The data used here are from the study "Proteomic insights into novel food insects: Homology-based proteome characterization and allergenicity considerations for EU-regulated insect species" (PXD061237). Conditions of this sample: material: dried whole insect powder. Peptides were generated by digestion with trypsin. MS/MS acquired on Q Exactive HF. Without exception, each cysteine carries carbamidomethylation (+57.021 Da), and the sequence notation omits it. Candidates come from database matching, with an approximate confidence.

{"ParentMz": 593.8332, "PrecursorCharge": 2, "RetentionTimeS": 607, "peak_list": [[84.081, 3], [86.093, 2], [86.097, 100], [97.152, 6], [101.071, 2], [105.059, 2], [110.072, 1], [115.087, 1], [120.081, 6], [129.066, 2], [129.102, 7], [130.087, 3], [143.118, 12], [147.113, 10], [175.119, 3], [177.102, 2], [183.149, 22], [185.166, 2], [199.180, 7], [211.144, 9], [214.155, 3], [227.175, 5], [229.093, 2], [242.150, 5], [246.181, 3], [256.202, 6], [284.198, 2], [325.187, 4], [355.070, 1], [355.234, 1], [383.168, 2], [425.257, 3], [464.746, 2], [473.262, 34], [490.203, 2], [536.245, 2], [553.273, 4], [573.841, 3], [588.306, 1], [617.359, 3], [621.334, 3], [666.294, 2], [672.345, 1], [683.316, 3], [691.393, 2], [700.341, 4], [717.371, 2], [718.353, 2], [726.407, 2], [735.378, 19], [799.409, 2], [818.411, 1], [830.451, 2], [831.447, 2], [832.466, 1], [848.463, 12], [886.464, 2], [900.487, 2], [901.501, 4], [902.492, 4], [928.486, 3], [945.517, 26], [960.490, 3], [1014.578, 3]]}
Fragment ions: y1 +K 147.11; y2 +V 246.18; y5 +NNF 621.33; y6 +N 735.38; y7 +L 848.46; y8 +P 945.52; y8(2+) 473.26; b2 +AG 129.07; b3 +I 242.15; y1-18 129.10; y1-17 130.09; y6-17 718.35; y8-17 928.49; y8-17(2+) 464.75; a2 101.07; a3 214.16; internal IP-28 183.15; internal IP 211.14; internal NN 229.09; internal PLN 325.19; internal NNNF 490.20; internal PLNNN 553.27; internal PLNNNF 700.34; imm(K-17) 84.08; imm(L/I) 86.10; imm(F) 120.08
Top candidate: AGIPLNNNFVK, 99%
Elemental formula: C54H87N15O15
Backbone bonds with an ion: 7 of 10
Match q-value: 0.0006
Protein: Glyceraldehyde-3-phosphate dehydrogenase (H8YU84)
Location: 296-306
Residues the ladder does not order: A1-G2, N7-F9